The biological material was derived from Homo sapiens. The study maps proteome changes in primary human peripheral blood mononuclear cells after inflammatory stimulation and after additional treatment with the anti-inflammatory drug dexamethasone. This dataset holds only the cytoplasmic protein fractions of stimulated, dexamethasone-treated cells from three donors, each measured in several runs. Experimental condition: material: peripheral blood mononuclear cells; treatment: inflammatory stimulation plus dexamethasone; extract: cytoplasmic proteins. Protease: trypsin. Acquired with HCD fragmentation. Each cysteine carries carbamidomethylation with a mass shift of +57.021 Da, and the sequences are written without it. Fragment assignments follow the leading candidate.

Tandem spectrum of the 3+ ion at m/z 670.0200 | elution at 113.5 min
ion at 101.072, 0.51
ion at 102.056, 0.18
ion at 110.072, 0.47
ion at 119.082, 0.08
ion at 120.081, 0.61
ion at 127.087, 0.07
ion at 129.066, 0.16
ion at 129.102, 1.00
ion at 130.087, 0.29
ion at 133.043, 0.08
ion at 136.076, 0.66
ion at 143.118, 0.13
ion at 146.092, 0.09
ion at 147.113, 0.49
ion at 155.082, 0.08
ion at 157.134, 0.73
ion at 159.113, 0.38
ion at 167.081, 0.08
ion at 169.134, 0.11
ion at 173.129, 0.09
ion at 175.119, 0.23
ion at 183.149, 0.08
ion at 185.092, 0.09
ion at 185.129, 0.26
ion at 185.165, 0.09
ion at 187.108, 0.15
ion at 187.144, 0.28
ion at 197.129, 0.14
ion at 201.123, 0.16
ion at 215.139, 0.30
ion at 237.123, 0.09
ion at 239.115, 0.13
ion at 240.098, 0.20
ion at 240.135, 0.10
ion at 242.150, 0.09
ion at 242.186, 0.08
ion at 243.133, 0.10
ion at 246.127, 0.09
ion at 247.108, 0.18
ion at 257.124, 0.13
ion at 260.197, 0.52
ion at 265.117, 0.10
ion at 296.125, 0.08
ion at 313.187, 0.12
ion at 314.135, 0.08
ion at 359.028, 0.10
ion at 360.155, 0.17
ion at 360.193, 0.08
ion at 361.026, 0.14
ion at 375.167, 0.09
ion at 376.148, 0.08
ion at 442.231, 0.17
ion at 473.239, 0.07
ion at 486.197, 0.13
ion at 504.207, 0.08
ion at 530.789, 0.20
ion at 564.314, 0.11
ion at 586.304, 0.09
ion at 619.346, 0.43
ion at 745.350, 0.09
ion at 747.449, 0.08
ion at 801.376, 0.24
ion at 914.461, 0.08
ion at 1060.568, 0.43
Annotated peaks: [(147.113, "y1 +K"), (260.197, "y2 +L"), (619.346, "y5 +PFD"), (1060.568, "y9"), (530.789, "y9++"), (185.129, "b2 +AL"), (313.187, "b3 +Q"), (129.102, "y1-H2O"), (130.087, "y1-NH3"), (242.186, "y2-H2O"), (586.304, "b5-H2O"), (157.134, "a2"), (296.125, "int(EPS-H2O)"), (314.135, "int(EPS)"), (360.155, "int(PFD)"), (442.231, "int(PSEK)"), (473.239, "int(PFDL)"), (101.072, "Q immonium"), (102.056, "E immonium"), (120.081, "F immonium"), (136.076, "Y immonium")]
Candidates, best first:
  ALQQYTLEPSEKPFDLK with an M+1 precursor 0.90
Mods: none
Calculated monoisotopic mass: 2006.0361 Da
Explained intensity: 55%
Backbone bonds with an ion: 6 of 16
Source protein: Coatomer subunit gamma-1 (COPG1, Q9Y678)
Protein positions: 561-577
Observed mass: 2007.038 Da (M+1 peak)